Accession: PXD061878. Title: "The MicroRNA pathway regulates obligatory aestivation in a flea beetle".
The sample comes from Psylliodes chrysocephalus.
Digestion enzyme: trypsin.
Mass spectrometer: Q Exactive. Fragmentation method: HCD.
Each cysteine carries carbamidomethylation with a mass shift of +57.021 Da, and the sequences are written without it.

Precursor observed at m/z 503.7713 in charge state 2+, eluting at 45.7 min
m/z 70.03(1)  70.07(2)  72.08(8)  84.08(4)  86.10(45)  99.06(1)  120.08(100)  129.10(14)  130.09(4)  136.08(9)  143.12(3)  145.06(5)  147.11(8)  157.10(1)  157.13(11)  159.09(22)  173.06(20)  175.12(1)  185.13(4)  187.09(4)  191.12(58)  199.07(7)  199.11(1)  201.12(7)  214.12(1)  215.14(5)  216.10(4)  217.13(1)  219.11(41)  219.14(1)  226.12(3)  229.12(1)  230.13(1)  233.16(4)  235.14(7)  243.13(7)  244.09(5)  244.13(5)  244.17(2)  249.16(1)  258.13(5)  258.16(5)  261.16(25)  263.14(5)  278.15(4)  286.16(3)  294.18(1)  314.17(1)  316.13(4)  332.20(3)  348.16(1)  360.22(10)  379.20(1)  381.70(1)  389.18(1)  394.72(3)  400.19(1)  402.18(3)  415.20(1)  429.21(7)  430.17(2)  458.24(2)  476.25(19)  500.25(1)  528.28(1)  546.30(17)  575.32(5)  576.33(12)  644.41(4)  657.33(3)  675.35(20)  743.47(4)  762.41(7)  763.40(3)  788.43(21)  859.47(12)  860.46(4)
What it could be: {"FAIEWVNK": "very strong"}
Elemental formula: C49H71N11O12 | Calculated monoisotopic mass: 1005.5284 Da | Precursor mass error: -0.3 ppm | Explained intensity: 72% | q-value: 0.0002 | Protein's organism: Psylliodes chrysocephalus | Measured neutral mass: 1005.528 Da
What each peak is:
ion	m/z
imm(V)	72.08
imm(K-NH3)	84.08
imm(L/I)	86.10
imm(F)	120.08
y1-H2O	129.10
y1-NH3	130.09
y1	147.11
internal AI-CO	157.13
imm(W)	159.09
internal AI	185.13
a2	191.12
internal VN	214.12
internal IE-CO	215.14
b2	219.11
internal IE	243.13
y2-NH3	244.13
y2	261.16
internal WV	286.16
internal AIE	314.17
internal EW	316.13
b3	332.20
y3	360.22
y6++	394.72
internal EWV	415.20
internal IEW	429.21
internal AIEW	500.25
internal IEWV	528.28
y4	546.30
y5-H2O	657.33
y5	675.35
y6	788.43
y7	859.47